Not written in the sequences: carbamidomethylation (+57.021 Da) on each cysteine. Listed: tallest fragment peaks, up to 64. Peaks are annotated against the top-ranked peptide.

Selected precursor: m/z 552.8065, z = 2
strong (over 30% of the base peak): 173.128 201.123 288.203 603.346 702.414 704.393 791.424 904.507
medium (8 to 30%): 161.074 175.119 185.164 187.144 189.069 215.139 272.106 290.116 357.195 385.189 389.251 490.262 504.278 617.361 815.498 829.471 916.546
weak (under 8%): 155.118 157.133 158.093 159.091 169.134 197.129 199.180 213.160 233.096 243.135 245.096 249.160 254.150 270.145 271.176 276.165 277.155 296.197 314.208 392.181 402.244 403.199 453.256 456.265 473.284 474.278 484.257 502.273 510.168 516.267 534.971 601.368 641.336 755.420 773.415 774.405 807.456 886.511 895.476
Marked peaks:
y1: 175.119
y2: 288.203
y4: 490.262
y5: 603.346
y6: 702.414
y7: 815.498
y8: 916.546
b2: 189.069
b3: 290.116
b4: 403.199
b5: 502.273
y1-NH3: 158.093
y2-NH3: 271.176
b3-H2O: 272.106
b4-H2O: 385.189
b5-H2O: 484.257
a2: 161.074
a5: 474.278
LS-CO internal: 173.128
LV-CO internal: 185.164
TL-CO internal: 187.144
TL-H2O internal: 197.129
LS internal: 201.123
LV internal: 213.160
TL internal: 215.139
MT internal: 233.096
TLV-H2O internal: 296.197
TLV internal: 314.208
Proposed peptide: GMTLVLSDLR
Confidence: 0.99
Mods: none; Calculated mass: 1103.6009 Da; Intensity explained: 65%; Backbone bonds with an ion: 7 of 9; Source protein: Argininosuccinate lyase (argH, O67383); Location: 341-350; Taxon: Aquifex aeolicus; Neutral mass: 1103.598 Da; Order not shown by the fragments: G1-M2, S7-D8

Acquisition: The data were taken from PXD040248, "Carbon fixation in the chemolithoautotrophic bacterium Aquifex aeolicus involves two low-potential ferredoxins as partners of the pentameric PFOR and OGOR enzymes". Sample from Aquifex aeolicus. Recorded for this sample: strain: VF5; material: cells; medium: SME mineral medium with thiosulfate under H2/CO2; time: late exponential phase; extract: total protein extract (5% SDS), S-Trap digestion. The protease here was trypsin. Data were collected with HCD fragmentation on Q Exactive.